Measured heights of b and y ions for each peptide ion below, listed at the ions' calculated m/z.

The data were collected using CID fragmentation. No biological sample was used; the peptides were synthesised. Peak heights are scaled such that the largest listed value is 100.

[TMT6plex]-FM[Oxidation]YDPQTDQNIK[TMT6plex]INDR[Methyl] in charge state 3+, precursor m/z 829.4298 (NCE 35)
377.239	2	b1
501.319	1	y6²⁺
531.289	1	y4
622.370	33	y8²⁺
679.883	2	y9²⁺
687.337	1	b3
730.407	3	y10²⁺
794.436	1	y11²⁺
802.364	48	b4
842.963	100	y12²⁺
888.546	2	y5
900.476	1	y13²⁺
978.500	2	b12²⁺
982.008	3	y14²⁺
1001.630	1	y6
1027.476	1	b6
1035.042	2	b13²⁺
1055.526	4	y15²⁺
1115.673	1	y7
1149.578	22	b15²⁺
1243.550	10	b8

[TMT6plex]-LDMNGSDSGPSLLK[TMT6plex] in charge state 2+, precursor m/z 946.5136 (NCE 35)
343.254	12	b1
376.276	54	y1
458.281	55	b2
489.360	28	y2
523.308	1	y8²⁺
589.322	10	b3
602.444	10	y3
689.476	4	y4
703.365	18	b4
717.877	3	y12²⁺
760.386	10	b5
775.390	2	y13²⁺
786.529	25	y5
843.550	19	y6
847.418	9	b6
930.582	99	y7
962.445	100	b7
1045.609	10	y8
1049.477	14	b8
1106.499	16	b9
1132.641	6	y9
1189.663	17	y10
1203.551	2	b10
1290.583	7	b11
1303.706	11	y11
1403.667	19	b12
1434.746	35	y12
1516.751	39	b13
1549.773	19	y13

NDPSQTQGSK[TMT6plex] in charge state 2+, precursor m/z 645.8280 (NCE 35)
230.077	1	b2
327.130	2	b3
376.276	10	y1
414.162	3	b4
463.308	7	y2
520.329	28	y3
531.293	100	y8²⁺
542.221	8	b5
588.807	9	y9²⁺
749.435	23	y5
771.327	9	b7
828.348	2	b8
877.494	4	y6
915.380	3	b9
964.526	2	y7
1061.579	3	y8

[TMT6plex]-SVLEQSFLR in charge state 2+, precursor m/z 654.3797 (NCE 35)
261.655	2	y4²⁺
288.203	6	y2
317.202	40	b1
416.271	50	b2
435.271	9	y3
522.303	15	y4
529.355	67	b3
658.397	100	b4
779.405	35	y6
786.456	42	b5
873.488	52	b6
892.489	66	y7
991.557	47	y8
1020.556	51	b7
1133.640	49	b8

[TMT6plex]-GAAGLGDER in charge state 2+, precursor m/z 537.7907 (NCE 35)
175.119	8	y1
287.192	5	b1
304.162	74	y2
358.229	2	b2
419.188	5	y3
429.266	3	b3
486.287	3	b4
599.371	5	b5
646.315	1	y6
656.393	2	b6
717.353	1	y7
771.420	100	b7
900.462	7	b8

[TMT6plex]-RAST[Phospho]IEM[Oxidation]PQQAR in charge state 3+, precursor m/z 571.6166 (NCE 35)
175.119	14	y1
193.639	4	b1²⁺
229.158	2	b2²⁺
246.156	5	y2
251.640	1	y4²⁺
272.674	7	b3²⁺
300.167	12	y5²⁺
363.181	14	b4²⁺
374.215	12	y3
386.271	6	b1
419.723	4	b5²⁺
438.206	6	y7²⁺
457.308	6	b2
484.244	60	b6²⁺
494.748	8	y8²⁺
502.273	14	y4
544.340	100	b3
557.762	75	b7²⁺
585.255	2	y9²⁺
599.326	100	y5
606.288	2	b8²⁺
628.771	6	y10²⁺
664.289	2	y11²⁺
670.318	12	b9²⁺
725.354	5	b4
734.347	10	b10²⁺
746.361	39	y6
769.865	16	b11²⁺
875.404	26	y7
967.481	6	b6
988.488	24	y8
1114.516	1	b7

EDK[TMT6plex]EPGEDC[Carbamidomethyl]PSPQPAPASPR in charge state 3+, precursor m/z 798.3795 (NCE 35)
272.172	5	y2
348.195	3	y7²⁺
359.204	8	y3
366.192	2	b4²⁺
430.241	5	y4
460.751	35	y9²⁺
504.267	3	y10²⁺
507.751	2	b7²⁺
527.294	62	y5
552.793	43	y11²⁺
565.264	8	b8²⁺
598.331	13	y6
602.335	6	b3
632.809	21	y12²⁺
645.279	75	b9²⁺
693.806	11	b10²⁺
695.383	100	y7
731.377	35	b4
737.322	57	b11²⁺
754.844	22	y14²⁺
783.354	22	y15²⁺
785.848	10	b12²⁺
823.442	8	y8
831.881	35	y16²⁺
849.878	67	b13²⁺
885.452	5	b6
896.402	8	y17²⁺
898.404	3	b14²⁺
920.495	52	y9
933.922	62	b15²⁺
982.449	6	b16²⁺
1007.527	8	y10
1014.494	10	b7
1017.967	11	b17²⁺
1061.483	11	b18²⁺
1075.031	3	y18²⁺
1104.580	36	y11
1129.521	11	b8
1264.610	3	y12
1289.552	21	b9
1379.637	3	y13
1473.636	14	b11

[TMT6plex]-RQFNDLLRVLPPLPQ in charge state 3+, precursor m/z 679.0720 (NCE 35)
244.129	13	y2
445.738	5	b5²⁺
551.319	9	y5
630.887	5	y11²⁺
636.872	2	b8²⁺
664.403	1	y6
686.407	1	b9²⁺
742.949	26	b10²⁺
791.475	2	b11²⁺
840.001	2	b12²⁺
890.468	3	b5
896.543	100	b13²⁺
1145.740	1	y10

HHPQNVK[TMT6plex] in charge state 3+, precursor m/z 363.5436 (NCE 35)
186.593	2	b3²⁺
238.176	5	y2²⁺
250.622	21	b4²⁺
275.125	37	b2
295.197	6	y3²⁺
307.643	52	b5²⁺
357.178	33	b6²⁺
376.276	100	y1
407.753	59	y5²⁺
475.344	14	y2
476.282	4	y6²⁺
500.236	8	b4
589.387	16	y3
614.279	14	b5